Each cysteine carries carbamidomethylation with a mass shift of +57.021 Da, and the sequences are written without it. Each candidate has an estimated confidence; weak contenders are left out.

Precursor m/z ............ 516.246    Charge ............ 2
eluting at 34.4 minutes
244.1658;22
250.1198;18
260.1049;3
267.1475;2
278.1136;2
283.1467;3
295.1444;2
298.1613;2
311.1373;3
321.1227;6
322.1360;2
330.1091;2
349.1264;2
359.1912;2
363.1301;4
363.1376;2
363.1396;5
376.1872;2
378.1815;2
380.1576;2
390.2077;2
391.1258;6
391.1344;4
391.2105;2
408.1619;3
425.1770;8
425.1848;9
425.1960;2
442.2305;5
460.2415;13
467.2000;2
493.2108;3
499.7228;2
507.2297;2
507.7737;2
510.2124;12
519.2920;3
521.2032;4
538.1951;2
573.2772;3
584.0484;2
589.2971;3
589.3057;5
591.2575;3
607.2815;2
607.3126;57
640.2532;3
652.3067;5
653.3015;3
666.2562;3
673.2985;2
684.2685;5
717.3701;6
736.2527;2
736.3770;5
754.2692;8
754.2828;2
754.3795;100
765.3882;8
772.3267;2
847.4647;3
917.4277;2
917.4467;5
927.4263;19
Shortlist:
1. NYFFTDPK (0.99)
Modified residues: none | Intensity explained: 60% | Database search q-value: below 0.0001
Fragment ions:
244.1658;22 <y2>
250.1198;18 <a2>
260.1049;3 <b2-18>
267.1475;2 <int(FF-28)>
278.1136;2 <b2>
283.1467;3 <int(YF-28)>
295.1444;2 <int(FF)>
298.1613;2 <n/a>
311.1373;3 <int(YF)>
321.1227;6 <n/a>
322.1360;2 <n/a>
330.1091;2 <n/a>
349.1264;2 <n/a>
359.1912;2 <y3>
363.1301;4 <n/a>
363.1376;2 <n/a>
363.1396;5 <n/a>
376.1872;2 <n/a>
378.1815;2 <n/a>
380.1576;2 <n/a>
390.2077;2 <n/a>
391.1258;6 <n/a>
391.1344;4 <n/a>
391.2105;2 <n/a>
408.1619;3 <b3-17>
425.1770;8 <n/a>
425.1848;9 <b3>
425.1960;2 <n/a>
442.2305;5 <y4-18>
460.2415;13 <y4>
467.2000;2 <n/a>
493.2108;3 <n/a>
499.7228;2 <n/a>
507.2297;2 <n/a>
507.7737;2 <n/a>
510.2124;12 <n/a>
519.2920;3 <n/a>
521.2032;4 <n/a>
538.1951;2 <n/a>
573.2772;3 <n/a>
584.0484;2 <n/a>
589.2971;3 <y5-18>
589.3057;5 <n/a>
591.2575;3 <n/a>
607.2815;2 <n/a>
607.3126;57 <y5>
640.2532;3 <n/a>
652.3067;5 <n/a>
653.3015;3 <n/a>
666.2562;3 <n/a>
673.2985;2 <b5>
684.2685;5 <n/a>
717.3701;6 <n/a>
736.2527;2 <n/a>
736.3770;5 <y6-18>
754.2692;8 <n/a>
754.2828;2 <n/a>
754.3795;100 <y6>
765.3882;8 <n/a>
772.3267;2 <n/a>
847.4647;3 <n/a>
917.4277;2 <n/a>
917.4467;5 <y7>
927.4263;19 <n/a>

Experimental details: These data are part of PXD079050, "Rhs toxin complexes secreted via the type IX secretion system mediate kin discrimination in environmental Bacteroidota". The sample was prepared from Chryseobacterium nematophagum. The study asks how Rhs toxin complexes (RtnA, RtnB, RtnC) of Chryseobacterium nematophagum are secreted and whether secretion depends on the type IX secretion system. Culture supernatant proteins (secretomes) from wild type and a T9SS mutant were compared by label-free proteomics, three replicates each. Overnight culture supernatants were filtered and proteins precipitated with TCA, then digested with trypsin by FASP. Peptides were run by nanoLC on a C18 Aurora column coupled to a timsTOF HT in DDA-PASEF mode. Recorded for this sample: material: culture supernatant (secreted proteins); genotype: wild type; time: overnight culture; extract: TCA precipitation. Digest: trypsin. MS instrument: timsTOF HT.